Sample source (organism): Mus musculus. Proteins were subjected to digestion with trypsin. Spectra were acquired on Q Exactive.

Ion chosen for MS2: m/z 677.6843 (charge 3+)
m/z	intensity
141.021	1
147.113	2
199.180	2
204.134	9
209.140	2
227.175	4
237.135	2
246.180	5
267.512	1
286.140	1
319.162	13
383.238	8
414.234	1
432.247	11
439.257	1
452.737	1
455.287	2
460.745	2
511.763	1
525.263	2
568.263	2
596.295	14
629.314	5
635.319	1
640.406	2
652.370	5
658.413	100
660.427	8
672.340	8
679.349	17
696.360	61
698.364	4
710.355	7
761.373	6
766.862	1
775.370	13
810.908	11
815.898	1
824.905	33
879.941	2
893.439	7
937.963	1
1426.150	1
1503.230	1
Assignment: RPHRPFEEPTGNMVHVK
Confidence in the match: 0.90
Formula: C89H139N29O24S; Mass error: +2.1 ppm; Matched intensity: 22%; Order not fixed by the main ion series: P2-E7, P9-M13
Fragment annotation:
147.113  y1+
237.135  b2-NH3+
246.180  y2+
383.238  y3+
460.745  b7++
525.263  b8++
710.355  y6-NH3+
766.862  b13-NH3++
775.370  b13++
815.898  b14-H2O++
824.905  b14++
893.439  b15++
937.963  y16++